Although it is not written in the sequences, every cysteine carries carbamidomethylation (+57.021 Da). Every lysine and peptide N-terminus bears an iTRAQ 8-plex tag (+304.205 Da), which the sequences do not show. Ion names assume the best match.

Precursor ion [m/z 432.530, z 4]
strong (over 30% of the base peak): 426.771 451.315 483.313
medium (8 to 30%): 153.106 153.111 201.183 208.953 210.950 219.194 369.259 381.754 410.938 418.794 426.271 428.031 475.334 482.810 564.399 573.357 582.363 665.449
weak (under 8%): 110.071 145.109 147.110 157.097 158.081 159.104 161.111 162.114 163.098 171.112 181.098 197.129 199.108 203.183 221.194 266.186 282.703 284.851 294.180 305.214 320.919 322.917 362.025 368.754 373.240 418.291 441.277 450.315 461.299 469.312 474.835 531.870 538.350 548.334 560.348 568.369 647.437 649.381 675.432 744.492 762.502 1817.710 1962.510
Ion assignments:
y1 +K 451.315
y2 +L 564.399
y2 2+ 282.703
y3 +T 665.449
y4 +P 762.502
y4 2+ 381.754
b1 2+ +K 369.259
b2 2+ +D 426.771
b3 2+ +L 483.313
b5 2+ +PT 582.363
y3-H2O 647.437
y4-H2O 744.492
y4-NH3 2+ 373.240
b5-H2O 2+ 573.357
prec-H2O 4+ 428.031
int(PT-CO) 171.112
int(PT-H2O) 181.098
int(PT) 199.108
whole tag 305.214
Best candidate: KDLPTLK
Confidence: firm
Modified residues: only the fixed ones
Elemental formula: C58[13C]21H139N18[15N]3O20
Share of listed intensity explained: 59%
Precursor neutral mass: 1726.091 Da

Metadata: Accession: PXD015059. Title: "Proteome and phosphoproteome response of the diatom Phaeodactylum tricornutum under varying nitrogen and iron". Sampled organism(s): Phaeodactylum tricornutum. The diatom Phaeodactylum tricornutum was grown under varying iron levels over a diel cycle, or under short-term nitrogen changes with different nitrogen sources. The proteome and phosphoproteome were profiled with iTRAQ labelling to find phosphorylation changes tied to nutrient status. Sample details: material: cells; fraction: fraction 1. The spectra were recorded on LTQ Orbitrap Velos.